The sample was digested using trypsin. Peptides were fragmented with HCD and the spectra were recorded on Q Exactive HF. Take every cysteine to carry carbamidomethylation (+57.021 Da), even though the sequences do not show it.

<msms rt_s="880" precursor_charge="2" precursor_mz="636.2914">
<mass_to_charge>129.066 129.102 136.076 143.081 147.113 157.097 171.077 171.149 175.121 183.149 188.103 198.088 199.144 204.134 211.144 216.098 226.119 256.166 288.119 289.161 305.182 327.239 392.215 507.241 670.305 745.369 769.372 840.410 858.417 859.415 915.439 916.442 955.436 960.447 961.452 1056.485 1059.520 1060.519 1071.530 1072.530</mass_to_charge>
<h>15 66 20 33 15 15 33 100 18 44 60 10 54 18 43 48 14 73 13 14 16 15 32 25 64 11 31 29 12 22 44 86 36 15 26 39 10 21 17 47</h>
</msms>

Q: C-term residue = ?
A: That is lysine (K).

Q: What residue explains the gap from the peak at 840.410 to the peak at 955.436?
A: Peak-to-peak difference 115.026; matches aspartate (D), residue mass 115.027.

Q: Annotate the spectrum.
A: 147.113: y1 +K, 204.134: y2 +G, 305.182: y3 +T, 392.215: y4 +S, 507.241: y5 +D, 670.305: y6 +Y, 769.372: y7 +V, 840.410: y8 +A, 955.436: y9 +D, 1056.485: y10 +T, 216.098: b2 +NT, 129.102: y1-H2O, 198.088: b2-H2O, 188.103: a2, 288.119: TDA internal, 136.076: imm(Y)

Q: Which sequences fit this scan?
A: NTTDAVYDSTGK (99%)

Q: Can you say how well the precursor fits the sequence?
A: Using the theoretical m/z of 636.2911, one obtains an error of +0.4 ppm.

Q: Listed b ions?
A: b2.

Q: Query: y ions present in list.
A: y1, y2, y3, y4, y5, y6, y7, y8, y9 and y10.